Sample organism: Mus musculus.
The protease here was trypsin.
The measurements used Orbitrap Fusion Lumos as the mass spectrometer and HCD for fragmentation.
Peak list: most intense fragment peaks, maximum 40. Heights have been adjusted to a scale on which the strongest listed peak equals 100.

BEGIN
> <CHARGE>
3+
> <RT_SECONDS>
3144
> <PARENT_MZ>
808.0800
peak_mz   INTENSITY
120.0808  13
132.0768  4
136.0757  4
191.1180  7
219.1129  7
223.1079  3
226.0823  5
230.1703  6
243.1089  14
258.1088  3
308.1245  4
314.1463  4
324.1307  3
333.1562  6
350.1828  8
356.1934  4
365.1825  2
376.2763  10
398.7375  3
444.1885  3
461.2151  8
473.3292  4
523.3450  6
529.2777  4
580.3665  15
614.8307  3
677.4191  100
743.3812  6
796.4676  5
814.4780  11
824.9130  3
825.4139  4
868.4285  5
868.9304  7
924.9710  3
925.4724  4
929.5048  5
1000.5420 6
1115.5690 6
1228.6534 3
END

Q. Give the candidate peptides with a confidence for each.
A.
1. FANQILSYGAELDADHPGFK(tmt)	near certain

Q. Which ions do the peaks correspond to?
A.
ion	m/z
y4	677.4191
y3	580.3665
int. NQ	243.1089
Imm-F	120.0808
y5	814.4780
y1	376.2763
b4	461.2151
b2	219.1129
y14++ iso1	868.9304
a2	191.1180
y12++	743.3812
y2	523.3450
y8	1115.5690
b3	333.1562
tag ion	230.1703
y7	1000.5420
y14++	868.4285
y6	929.5048
int. SYG	308.1245
y13++ iso1	825.4139
Imm-Y	136.0757
int. ANQ	314.1463
y15++ iso1	925.4724
int. NQI	356.1934
y13++	824.9130
y9	1228.6534
y9++	614.8307
y15++	924.9710
int. ADH	324.1307
b4-NH3	444.1885
int. GAE	258.1088